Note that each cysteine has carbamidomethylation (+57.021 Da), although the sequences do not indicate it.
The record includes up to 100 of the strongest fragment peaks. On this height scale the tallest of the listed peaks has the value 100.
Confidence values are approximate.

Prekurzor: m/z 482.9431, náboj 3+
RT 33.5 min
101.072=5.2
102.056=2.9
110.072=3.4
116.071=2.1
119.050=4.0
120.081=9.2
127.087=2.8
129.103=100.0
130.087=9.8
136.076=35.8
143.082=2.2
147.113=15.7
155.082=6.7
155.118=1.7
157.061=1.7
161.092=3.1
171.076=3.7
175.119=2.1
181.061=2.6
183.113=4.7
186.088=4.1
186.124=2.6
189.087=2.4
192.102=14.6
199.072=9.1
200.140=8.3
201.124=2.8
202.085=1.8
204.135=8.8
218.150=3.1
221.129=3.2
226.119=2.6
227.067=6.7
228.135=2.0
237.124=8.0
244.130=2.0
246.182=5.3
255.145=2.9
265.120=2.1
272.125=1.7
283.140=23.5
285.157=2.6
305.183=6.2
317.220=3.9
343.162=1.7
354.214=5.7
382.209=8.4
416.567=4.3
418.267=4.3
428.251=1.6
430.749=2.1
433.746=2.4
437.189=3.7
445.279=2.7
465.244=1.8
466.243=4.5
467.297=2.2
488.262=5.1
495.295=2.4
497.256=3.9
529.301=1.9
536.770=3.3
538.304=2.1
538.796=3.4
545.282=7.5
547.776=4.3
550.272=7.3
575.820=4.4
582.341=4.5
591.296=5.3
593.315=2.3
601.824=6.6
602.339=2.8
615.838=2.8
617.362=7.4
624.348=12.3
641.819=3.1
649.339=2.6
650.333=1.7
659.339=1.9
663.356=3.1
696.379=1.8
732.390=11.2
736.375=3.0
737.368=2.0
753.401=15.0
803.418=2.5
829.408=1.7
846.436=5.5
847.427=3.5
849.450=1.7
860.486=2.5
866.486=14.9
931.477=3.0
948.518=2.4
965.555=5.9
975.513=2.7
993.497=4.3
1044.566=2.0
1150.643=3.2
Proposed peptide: AKPGQVLGNHQIGK
Probability: 99%
PTMs: none
Formula: C63H107N21O18
Calculated monoisotopic mass: 1445.8103 Da
Precursor mass error: -1.9 ppm
Backbone bonds with an ion: 12 of 13
Source protein: peptidylprolyl isomerase (ppiA, D8DZ00)
Location: 84-97
Organism: Segatella baroniae
Neutral mass: 1445.807 Da
Residues the ladder does not order: A1-K2
Interpreted peaks:
ion	m/z
y1-H2O	129.103
internal PGQ	283.140
y1	147.113
y7	753.401
y8	866.486
y12^2	624.348
y1-NH3	130.087
y2	204.135
internal PGQV	382.209
b2	200.140
y9	965.555
b4	354.214
imm(Q)	101.072
b2-NH3	183.113
y5	582.341
y11^2	575.820
y12^3	416.567
y3	317.220
internal GNHQ	437.189
imm(H)	110.072
y10-NH3^2	538.796
y11	1150.643
y7-NH3	736.375
y12-NH3^2	615.838
y4	445.279
y2-H2O	186.124
internal GQV	285.157
y8^2	433.746
internal PGQVL	495.295
b5-NH3	465.244
y6	696.379
y4-NH3	428.251

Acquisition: Sample from Segatella baroniae B14. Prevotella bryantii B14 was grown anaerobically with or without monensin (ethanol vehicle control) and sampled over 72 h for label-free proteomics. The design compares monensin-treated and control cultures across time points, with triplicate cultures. The sample: strain: B14; material: cells; medium: M2-B. The proteins were cleaved with trypsin. Which instrument and fragmentation? Q Exactive HF and HCD.